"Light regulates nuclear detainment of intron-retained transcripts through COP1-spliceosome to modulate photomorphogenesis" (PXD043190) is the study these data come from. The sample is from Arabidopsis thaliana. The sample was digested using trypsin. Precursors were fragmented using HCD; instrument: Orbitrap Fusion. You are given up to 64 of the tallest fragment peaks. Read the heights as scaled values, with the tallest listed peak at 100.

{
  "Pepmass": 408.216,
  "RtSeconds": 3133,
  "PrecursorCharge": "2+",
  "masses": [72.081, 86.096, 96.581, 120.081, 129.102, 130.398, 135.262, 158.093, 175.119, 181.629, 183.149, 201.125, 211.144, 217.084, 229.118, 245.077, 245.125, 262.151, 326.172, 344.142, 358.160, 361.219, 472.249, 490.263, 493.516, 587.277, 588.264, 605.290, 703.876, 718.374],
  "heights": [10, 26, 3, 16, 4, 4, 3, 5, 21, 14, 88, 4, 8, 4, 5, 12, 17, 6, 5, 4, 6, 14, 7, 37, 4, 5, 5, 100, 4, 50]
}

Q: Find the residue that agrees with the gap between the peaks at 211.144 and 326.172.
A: A difference of 115.028 is observed; it matches aspartate (D), residue mass 115.027.

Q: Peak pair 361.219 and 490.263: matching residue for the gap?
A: They sit 129.044 apart, and that matches glutamate (E) (residue mass 129.043).

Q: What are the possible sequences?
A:
#1 PIDEVSR | near certain, 99%

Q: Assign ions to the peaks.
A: 72.081: imm V; 86.096: imm L/I; 158.093: y1-17; 175.119: y1; 183.149: a2; 201.125: int(ID-28); 211.144: b2; 229.118: int(ID); 245.077: int(DE); 245.125: y2-17; 262.151: y2; 326.172: b3; 344.142: int(DEV); 358.160: int(IDE); 361.219: y3; 472.249: y4-18; 490.263: y4; 587.277: y5-18; 588.264: y5-17; 605.290: y5; 718.374: y6

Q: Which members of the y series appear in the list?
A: y1, y2, y3, y4, y5 and y6.

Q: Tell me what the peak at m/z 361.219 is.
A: m/z 361.219: y3, the last 3 residues (VSR), charge 1+.

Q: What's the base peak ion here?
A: That's y5 at m/z 605.290, in other words the last 5 residues (DEVSR), charge 1+.

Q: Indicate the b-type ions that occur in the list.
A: b2 and b3.